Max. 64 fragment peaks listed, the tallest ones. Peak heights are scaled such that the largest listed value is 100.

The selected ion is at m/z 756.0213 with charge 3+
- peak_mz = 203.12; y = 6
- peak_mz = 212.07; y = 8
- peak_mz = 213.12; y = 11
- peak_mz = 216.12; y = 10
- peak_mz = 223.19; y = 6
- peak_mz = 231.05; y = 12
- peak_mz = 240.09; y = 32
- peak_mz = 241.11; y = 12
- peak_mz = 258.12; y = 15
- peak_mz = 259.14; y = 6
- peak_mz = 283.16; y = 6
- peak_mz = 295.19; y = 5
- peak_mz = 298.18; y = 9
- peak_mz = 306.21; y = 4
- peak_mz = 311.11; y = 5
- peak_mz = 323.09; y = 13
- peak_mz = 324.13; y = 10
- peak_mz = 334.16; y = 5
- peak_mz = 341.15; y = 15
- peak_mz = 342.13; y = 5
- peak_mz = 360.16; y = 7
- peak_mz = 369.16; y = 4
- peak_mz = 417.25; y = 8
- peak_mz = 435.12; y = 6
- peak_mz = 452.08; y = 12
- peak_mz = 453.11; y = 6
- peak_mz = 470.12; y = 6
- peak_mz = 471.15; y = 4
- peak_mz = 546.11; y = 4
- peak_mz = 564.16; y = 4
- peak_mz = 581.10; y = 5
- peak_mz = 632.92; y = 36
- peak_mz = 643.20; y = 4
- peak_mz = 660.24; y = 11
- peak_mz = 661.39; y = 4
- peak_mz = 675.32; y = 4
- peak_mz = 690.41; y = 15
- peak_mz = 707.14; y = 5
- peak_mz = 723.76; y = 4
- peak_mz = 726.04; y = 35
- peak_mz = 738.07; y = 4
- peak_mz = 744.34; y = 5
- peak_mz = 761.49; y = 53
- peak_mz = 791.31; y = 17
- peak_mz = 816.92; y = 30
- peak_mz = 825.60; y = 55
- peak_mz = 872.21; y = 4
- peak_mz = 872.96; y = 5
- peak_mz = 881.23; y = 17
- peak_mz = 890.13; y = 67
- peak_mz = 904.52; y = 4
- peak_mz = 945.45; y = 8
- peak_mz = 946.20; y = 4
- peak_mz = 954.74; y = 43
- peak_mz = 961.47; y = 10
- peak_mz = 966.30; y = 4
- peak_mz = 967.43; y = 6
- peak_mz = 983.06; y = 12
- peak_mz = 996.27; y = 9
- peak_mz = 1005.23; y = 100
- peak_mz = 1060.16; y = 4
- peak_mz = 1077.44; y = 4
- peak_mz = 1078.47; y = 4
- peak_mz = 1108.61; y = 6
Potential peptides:
- EQTEEQAADRFGIMNELER [high]
Precursor error: +3.9 ppm
Explained intensity: 63%
Bonds covered: 14 of 18
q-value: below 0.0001
Source protein: Histidine biosynthesis bifunctional protein HisIE (hisI, O34912)
Measured neutral mass: 2265.042 Da
Assignments:
b2-H2O+ 240.09
b2+ 258.12
b3-H2O+ 341.15
y3+ 417.25
b4-H2O+ 470.12
y10++ 632.92
y5+ 660.24
y5+ isotope 661.39
y11++ 690.41
y12++ 726.04
y13++ 761.49
y6+ 791.31
y14++ 825.60
y15++ 890.13
y7+ 904.52
y16++ 954.74
y8+ 961.47
y17++ 1005.23
y9+ 1108.61

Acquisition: In terms of species, the sample is from Bacillus subtilis subsp. subtilis NCIB 3610 = ATCC 6051 = DSM 10. Sample details: strain: NCIB 3610; material: pellicle biofilm cells; time: 28 h. Proteolysis: trypsin. Peptide fragmentation: HCD. Fragment masses are of low resolution, good to about 0.5 m/z.